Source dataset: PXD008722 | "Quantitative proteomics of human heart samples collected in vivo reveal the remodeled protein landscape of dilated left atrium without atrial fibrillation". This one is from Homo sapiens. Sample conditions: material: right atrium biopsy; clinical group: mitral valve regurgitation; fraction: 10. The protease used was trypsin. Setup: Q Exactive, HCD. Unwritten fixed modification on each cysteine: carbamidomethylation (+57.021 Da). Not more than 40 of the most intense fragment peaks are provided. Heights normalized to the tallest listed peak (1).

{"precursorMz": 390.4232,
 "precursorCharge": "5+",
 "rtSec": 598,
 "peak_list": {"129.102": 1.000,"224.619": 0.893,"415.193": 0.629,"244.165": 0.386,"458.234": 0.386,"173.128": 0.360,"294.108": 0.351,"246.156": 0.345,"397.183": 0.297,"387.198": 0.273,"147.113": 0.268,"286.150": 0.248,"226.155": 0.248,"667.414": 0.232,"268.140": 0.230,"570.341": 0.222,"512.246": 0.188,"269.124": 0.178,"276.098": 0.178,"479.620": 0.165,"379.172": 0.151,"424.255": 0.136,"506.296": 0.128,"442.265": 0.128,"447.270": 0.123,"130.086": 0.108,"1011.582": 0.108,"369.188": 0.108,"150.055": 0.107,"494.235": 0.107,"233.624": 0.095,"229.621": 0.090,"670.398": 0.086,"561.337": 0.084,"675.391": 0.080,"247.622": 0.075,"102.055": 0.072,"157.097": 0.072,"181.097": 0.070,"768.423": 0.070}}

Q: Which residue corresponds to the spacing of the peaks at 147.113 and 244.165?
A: The difference is 97.052, which corresponds to proline (P), residue mass 97.053.

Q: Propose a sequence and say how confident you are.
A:
  EREPPSIKTDKPKPTPK, 0.99

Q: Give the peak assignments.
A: 147.11: y1, 244.17: y2, 442.27: y4, 667.41: y6, 1011.58: y9, 506.30: y9^2+, 570.34: y10^2+, 670.40: y12^2+, 447.27: y12^3+, 479.62: y13^3+, 286.15: b2, 415.19: b3, 512.25: b4, 129.10: y1-H2O, 130.09: y1-NH3, 226.16: y2-H2O, 424.26: y4-H2O, 561.34: y10-H2O^2+, 268.14: b2-H2O, 269.12: b2-NH3, 397.18: b3-H2O, 494.24: b4-H2O, 247.62: b4-H2O^2+, 102.06: a1, 387.20: a3

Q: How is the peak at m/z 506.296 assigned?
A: It is y9^2+ at m/z 506.296: the last 9 residues (TDKPKPTPK), charge 2+.

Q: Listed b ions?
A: b2, b3 and b4.

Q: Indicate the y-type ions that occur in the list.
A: y1, y2, y4, y6, y9, y10, y12 and y13.